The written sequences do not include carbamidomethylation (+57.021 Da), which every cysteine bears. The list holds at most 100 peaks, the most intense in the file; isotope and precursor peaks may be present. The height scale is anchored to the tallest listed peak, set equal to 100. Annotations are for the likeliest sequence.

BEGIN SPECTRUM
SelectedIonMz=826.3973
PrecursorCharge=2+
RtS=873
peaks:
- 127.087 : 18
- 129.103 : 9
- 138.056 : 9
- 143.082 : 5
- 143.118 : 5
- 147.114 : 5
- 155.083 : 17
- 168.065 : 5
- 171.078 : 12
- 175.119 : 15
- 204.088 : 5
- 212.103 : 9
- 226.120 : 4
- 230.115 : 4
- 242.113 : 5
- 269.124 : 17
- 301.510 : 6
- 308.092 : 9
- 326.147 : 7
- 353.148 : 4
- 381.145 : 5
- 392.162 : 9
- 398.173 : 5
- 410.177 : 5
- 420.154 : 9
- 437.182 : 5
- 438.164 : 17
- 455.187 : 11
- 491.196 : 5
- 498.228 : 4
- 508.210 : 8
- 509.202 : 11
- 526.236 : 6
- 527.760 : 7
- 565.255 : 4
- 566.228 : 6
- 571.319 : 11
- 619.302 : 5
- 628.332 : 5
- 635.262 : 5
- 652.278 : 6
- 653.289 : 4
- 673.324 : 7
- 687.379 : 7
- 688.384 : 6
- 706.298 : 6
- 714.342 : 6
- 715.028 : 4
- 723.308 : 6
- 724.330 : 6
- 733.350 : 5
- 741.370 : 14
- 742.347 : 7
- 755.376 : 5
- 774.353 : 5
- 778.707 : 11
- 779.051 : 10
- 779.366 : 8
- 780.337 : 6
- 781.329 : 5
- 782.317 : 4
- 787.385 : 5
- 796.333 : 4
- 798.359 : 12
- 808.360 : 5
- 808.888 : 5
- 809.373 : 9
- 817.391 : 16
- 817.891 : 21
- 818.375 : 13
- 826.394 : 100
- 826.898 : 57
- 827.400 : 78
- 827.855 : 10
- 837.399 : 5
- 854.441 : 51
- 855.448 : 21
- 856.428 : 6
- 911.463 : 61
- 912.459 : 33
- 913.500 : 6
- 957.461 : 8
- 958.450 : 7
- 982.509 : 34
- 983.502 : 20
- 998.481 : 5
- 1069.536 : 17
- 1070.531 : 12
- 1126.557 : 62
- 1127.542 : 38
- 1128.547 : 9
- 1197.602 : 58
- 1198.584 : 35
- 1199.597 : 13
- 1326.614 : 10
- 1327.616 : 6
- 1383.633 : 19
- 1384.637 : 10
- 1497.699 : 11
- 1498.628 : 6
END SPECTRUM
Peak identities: 175.119 = y1+, 571.319 = y5+, 628.332 = y6+, 854.441 = y8+, 911.463 = y9+, 982.509 = y10+, 1069.536 = y11+, 1126.557 = y12+, 1197.602 = y13+, 1326.614 = y14+, 1383.633 = y15+, 1497.699 = y16+, 155.083 = b2+, 269.124 = b3+, 326.147 = b4+, 455.187 = b5+, 526.236 = b6+, 837.399 = y8-NH3+, 437.182 = b5-H2O+, 438.164 = b5-NH3+, 508.210 = b6-H2O+, 509.202 = b6-NH3+, 566.228 = b7-NH3+, 652.278 = b8-H2O+, 723.308 = b9-H2O+, 780.337 = b10-H2O+, 781.329 = b10-NH3+, 127.087 = a2+, 817.391 = precursor-H2O++, 817.891 = precursor-NH3++, 826.394 = precursor++, 143.082 = int(GP[+15.9949]-CO), 171.078 = int(GP[+15.9949]), 212.103 = int(PN), 242.113 = int(AGP[+15.9949]), 826.898 = precursor++ iso1, 827.400 = precursor++ iso2, 855.448 = y8+ iso1, 912.459 = y9+ iso1, 1070.531 = y11+ iso1, 1327.616 = y14+ iso1, 1384.637 = y15+ iso1
Proposed peptide: GPNGEAGSAGP[+15.9949]P[+15.9949]GP[+15.9949]P[+15.9949]GLR
Probability correct: 75%

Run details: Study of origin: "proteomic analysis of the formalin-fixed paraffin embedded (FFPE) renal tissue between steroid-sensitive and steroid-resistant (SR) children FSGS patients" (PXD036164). Source species: Homo sapiens. The sample: material: kidney biopsy, formalin-fixed paraffin-embedded; clinical group: focal segmental glomerulosclerosis (children). Proteins were proteolysed with trypsin. The spectra come from Q Exactive HF, and fragmentation was by HCD.